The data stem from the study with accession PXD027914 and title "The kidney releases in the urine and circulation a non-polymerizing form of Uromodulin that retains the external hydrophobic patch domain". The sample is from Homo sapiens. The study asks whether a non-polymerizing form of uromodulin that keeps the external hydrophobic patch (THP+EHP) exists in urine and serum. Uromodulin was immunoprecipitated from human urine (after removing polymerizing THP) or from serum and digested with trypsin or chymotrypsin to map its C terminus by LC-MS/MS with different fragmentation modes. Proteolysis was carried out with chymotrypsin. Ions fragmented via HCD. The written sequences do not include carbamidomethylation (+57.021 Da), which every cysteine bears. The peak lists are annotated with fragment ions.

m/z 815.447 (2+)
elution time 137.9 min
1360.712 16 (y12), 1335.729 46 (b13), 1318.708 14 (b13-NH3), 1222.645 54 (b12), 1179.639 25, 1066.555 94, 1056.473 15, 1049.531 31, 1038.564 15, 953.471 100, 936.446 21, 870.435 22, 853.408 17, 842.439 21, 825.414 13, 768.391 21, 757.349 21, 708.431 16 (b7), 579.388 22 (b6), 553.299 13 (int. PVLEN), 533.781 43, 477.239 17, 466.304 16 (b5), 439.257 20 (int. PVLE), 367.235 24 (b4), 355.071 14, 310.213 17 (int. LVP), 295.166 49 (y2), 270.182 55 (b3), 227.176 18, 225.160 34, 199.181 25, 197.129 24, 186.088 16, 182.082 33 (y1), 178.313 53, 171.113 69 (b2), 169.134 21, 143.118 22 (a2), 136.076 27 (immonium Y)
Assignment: GLVPVLENSQGQLIY
ID confidence: very high, 99%
Mods: none
Molecular formula: C74H120N18O23
Theoretical neutral mass: 1628.8774 Da
Explained intensity: 43%
Bond coverage: 9 of 14
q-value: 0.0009
Protein's organism: Homo sapiens
Observed mass: 1628.879 Da